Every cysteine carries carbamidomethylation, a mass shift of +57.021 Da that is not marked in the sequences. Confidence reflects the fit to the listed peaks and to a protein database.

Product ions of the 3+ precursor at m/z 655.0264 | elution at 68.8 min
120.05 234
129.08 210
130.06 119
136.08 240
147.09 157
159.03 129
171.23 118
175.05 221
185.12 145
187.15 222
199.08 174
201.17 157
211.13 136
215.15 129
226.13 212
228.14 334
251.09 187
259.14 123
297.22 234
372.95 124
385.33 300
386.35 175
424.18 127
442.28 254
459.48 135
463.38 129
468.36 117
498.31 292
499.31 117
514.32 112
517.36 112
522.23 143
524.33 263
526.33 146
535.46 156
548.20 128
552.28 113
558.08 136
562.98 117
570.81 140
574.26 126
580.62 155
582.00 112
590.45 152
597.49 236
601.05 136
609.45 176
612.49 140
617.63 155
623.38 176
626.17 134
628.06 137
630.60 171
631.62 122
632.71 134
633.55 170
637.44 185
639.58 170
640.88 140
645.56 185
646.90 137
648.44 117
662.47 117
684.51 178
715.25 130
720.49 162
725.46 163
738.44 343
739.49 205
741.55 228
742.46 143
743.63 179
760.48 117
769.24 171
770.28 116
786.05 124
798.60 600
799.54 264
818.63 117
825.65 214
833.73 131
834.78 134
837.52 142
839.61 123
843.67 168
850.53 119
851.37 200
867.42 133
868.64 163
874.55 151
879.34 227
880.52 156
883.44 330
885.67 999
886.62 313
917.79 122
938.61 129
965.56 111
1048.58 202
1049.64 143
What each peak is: 385.33 y3, 498.31 y4, 597.49 y5, 684.51 y6, 741.55 y7, 798.60 y8, 885.67 y9, 720.49 y15^2+, 228.14 b2, 524.33 b5, 850.53 b9, 965.56 b10, 211.13 b2-17, 297.22 a3, 499.31 y4 13C, 742.46 y7 13C, 799.54 y8 13C, 886.62 y9 13C
Best match: VQPQAPAGTDISGGSVLPLR (0.99)
Mods: none
Precursor error: +2.0 ppm
Explained intensity: 28%
From protein: Edge expressed protein, putative (TGME49_219080, S8G8P6)
Precursor neutral mass: 1962.057 Da

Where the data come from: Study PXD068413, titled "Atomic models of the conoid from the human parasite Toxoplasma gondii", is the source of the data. Species of origin: Toxoplasma gondii. Enzyme used for proteolysis: trypsin. Instrument = Orbitrap Eclipse. Fragment m/z values are accurate only to about 0.5.